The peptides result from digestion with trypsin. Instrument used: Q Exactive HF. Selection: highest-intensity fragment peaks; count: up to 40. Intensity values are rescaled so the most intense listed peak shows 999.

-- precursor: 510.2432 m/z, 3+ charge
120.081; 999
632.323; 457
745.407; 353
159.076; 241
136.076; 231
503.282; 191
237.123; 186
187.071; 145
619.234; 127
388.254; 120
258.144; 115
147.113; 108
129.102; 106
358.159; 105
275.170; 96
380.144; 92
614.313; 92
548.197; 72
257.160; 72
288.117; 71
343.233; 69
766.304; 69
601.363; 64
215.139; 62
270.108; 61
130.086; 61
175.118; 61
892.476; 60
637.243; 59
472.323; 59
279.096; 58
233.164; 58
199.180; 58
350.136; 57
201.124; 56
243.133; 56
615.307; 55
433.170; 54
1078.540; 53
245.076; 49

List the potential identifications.
DATYDAFLEDLQK
Posterior probability: 0.99

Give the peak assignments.
147.11 = y1+ | 275.17 = y2+ | 388.25 = y3+ | 503.28 = y4+ | 632.32 = y5+ | 745.41 = y6+ | 892.48 = y7+ | 1078.54 = y9+ | 187.07 = b2+ | 288.12 = b3+ | 637.24 = b6+ | 129.10 = y1-H2O+ | 130.09 = y1-NH3+ | 257.16 = y2-H2O+ | 258.14 = y2-NH3+ | 614.31 = y5-H2O+ | 270.11 = b3-H2O+ | 433.17 = b4-H2O+ | 548.20 = b5-H2O+ | 619.23 = b6-H2O+ | 766.30 = b7-H2O+ | 159.08 = a2+ | 215.14 = int. LE-CO | 243.13 = int. LE | 245.08 = int. ED | 279.10 = int. YD | 350.14 = int. YDA | 358.16 = int. LED | 380.14 = int. TYD | 120.08 = Imm-F | 136.08 = Imm-Y

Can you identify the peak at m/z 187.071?
At m/z 187.071: b2+, corresponding to the first 2 residues (DA), charge 1+.

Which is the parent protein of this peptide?
ADF-H domain-containing protein (100113672, A0A7M7LJ61), residues 46 to 58.